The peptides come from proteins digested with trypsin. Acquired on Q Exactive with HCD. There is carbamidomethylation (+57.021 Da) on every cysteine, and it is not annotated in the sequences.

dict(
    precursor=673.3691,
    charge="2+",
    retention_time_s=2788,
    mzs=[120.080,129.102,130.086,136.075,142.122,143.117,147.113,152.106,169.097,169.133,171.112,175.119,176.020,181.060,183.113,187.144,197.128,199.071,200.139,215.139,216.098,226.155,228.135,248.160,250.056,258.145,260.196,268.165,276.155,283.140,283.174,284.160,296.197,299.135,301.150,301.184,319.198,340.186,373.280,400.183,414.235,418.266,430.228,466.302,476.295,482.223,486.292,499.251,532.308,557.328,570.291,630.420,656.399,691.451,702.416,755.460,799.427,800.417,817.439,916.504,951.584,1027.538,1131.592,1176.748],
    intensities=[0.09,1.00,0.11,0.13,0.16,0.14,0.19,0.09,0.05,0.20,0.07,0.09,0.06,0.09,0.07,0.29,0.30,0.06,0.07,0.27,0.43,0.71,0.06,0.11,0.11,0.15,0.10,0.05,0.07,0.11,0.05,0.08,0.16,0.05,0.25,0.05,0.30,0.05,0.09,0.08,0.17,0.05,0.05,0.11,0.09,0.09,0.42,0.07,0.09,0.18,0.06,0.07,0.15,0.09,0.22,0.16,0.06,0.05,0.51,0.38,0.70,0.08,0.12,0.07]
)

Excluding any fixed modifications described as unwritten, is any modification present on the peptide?
Yes, the peptide carries deamidation on N6.

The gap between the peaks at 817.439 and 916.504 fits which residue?
The gap equals 99.065 and corresponds to valine (V), which has a residue mass of 99.068.

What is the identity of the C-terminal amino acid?
It is lysine (K).

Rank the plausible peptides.
* LTSQVN(deam)GLNVATK (confidence 99%)

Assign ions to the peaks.
147.113 [y1+] | 248.160 [y2+] | 319.198 [y3+] | 418.266 [y4+] | 532.308 [y5+] | 702.416 [y7+] | 817.439 [y8+] | 916.504 [y9+] | 1131.592 [y11+] | 215.139 [b2+] | 430.228 [b4+] | 1027.538 [b10+] | 129.102 [y1-H2O+] | 130.086 [y1-NH3+] | 301.184 [y3-H2O+] | 799.427 [y8-H2O+] | 800.417 [y8-NH3+] | 197.128 [b2-H2O+] | 284.160 [b3-H2O+] | 187.144 [a2+] | 400.183 [internal QVN(deam)G]

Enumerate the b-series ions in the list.
b2, b4 and b10.

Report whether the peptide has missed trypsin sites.
It has none.